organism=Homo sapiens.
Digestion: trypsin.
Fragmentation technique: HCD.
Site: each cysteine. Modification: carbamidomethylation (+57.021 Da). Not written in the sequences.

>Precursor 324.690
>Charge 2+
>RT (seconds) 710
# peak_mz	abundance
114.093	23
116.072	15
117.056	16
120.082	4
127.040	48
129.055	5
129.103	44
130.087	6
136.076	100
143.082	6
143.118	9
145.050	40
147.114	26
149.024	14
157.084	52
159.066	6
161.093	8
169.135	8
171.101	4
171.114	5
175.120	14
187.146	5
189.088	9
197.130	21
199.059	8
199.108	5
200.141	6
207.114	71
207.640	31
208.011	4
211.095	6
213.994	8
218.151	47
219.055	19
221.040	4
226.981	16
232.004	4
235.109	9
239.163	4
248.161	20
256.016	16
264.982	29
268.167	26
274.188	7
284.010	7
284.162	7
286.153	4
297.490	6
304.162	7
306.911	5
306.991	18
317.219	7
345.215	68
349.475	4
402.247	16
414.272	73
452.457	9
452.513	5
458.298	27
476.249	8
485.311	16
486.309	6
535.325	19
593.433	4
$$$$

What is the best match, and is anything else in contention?
YAPVAK (confidence 98%)

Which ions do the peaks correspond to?
136.076 immonium Y, 414.272 y4, 207.114 a2, 218.151 y2, 129.103 y1-H2O, 207.640 y4++, 147.114 y1, 268.167 internal APV, 485.311 y5, 235.109 b2, 317.219 y3, 130.087 y1-NH3, 200.141 y2-H2O

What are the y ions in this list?
y1, y2, y3, y4 and y5.

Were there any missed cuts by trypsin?
No missed sites.